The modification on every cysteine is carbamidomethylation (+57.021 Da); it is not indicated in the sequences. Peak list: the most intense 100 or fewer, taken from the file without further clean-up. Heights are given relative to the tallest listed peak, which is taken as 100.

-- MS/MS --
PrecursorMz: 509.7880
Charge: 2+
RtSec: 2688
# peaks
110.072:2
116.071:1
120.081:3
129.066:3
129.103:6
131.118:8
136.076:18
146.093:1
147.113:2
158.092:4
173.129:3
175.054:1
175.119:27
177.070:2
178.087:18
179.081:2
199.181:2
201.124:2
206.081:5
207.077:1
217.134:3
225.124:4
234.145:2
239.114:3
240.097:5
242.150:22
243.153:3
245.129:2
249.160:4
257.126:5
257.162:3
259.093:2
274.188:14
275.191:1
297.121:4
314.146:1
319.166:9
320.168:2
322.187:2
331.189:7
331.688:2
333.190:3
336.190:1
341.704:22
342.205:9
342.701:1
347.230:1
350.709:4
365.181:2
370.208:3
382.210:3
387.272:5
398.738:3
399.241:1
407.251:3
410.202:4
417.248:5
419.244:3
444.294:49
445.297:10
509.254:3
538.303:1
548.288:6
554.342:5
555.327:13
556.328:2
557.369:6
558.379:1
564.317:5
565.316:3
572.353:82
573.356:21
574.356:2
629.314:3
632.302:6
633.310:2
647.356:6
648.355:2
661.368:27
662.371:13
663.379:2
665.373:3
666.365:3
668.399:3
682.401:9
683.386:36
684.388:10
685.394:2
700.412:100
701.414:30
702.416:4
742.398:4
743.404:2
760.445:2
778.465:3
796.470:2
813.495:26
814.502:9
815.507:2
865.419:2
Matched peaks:
| m/z | ion |
|---|---|
| 175.12 | y1+ |
| 274.19 | y2+ |
| 387.27 | y3+ |
| 444.29 | y4+ |
| 572.35 | y5+ |
| 700.41 | y6+ |
| 350.71 | y6++ |
| 813.50 | y7+ |
| 407.25 | y7++ |
| 206.08 | b1+ |
| 319.17 | b2+ |
| 632.30 | b5+ |
| 158.09 | y1-NH3+ |
| 257.16 | y2-NH3+ |
| 555.33 | y5-NH3+ |
| 683.39 | y6-NH3+ |
| 796.47 | y7-NH3+ |
| 398.74 | y7-NH3++ |
| 178.09 | a1+ |
| 242.15 | internal-IQ |
| 257.13 | internal-QQ |
| 314.15 | internal-QQG |
| 370.21 | internal-IQQ |
| 136.08 | imm Y |
| 243.15 | internal-IQ iso1 |
| 275.19 | y2+ iso1 |
| 320.17 | b2+ iso1 |
| 399.24 | y7-NH3++ iso1 |
| 445.30 | y4+ iso1 |
| 556.33 | y5-NH3+ iso1 |
| 573.36 | y5+ iso1 |
| 574.36 | y5+ iso2 |
| 633.31 | b5+ iso1 |
| 684.39 | y6-NH3+ iso1 |
| 685.39 | y6-NH3+ iso2 |
| 701.41 | y6+ iso1 |
| 702.42 | y6+ iso2 |
| 814.50 | y7+ iso1 |
| 815.51 | y7+ iso2 |
Call: (ac)-YIQQGLVR [secure, 99%]
From protein: Guanine nucleotide exchange factor for Rab-3A (RAB3IL1, Q8TBN0)
Position in protein: 346-353
Species: Homo sapiens

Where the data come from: The sample comes from Homo sapiens. The peptides come from proteins digested with trypsin. Fragmentation used: HCD.